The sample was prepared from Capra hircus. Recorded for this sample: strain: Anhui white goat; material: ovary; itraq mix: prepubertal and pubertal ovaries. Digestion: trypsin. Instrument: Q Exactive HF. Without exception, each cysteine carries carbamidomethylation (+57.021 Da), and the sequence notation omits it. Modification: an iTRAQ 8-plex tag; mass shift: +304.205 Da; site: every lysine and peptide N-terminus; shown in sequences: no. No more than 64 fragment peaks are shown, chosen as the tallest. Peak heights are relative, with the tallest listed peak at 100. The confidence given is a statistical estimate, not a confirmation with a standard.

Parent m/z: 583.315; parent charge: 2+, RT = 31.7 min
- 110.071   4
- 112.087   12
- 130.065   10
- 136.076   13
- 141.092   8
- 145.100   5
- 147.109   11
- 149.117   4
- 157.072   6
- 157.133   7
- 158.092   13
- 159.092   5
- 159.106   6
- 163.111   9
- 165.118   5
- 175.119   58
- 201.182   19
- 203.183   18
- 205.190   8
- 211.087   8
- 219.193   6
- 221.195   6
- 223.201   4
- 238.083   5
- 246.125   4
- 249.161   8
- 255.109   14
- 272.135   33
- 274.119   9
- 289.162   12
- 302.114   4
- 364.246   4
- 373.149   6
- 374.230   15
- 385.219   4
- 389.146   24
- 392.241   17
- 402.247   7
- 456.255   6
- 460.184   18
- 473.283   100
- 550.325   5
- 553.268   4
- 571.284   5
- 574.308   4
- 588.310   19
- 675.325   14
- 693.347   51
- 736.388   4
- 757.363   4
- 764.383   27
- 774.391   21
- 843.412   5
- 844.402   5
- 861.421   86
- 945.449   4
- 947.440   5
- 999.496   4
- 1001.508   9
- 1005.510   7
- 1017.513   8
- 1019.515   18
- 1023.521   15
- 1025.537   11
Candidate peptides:
1) SWDAINR, weak, 50%
2) SWDALNR, weak, 50%
Observed mass: 1164.615 Da
Explained peaks for the first candidate: y4 (473.28) | y1 (175.12) | b3 (693.35) | y2-NH3 (272.14) | b4 (764.38) | y6 (774.39) | y5 (588.31) | b1 (392.24) | y1-NH3 (158.09) | y2 (289.16) | imm. R-NH3 (112.09) | int. WD-CO (274.12) | y3 (402.25) | y4-NH3 (456.26) | int. WDA (373.15) | imm. W (159.09) | y5-NH3 (571.28) | a2 (550.33) | y3-NH3 (385.22) | parent-H2O 2+ (574.31) | a4 (736.39) | int. WD (302.11) | y6-NH3 (757.36) | a1 (364.25)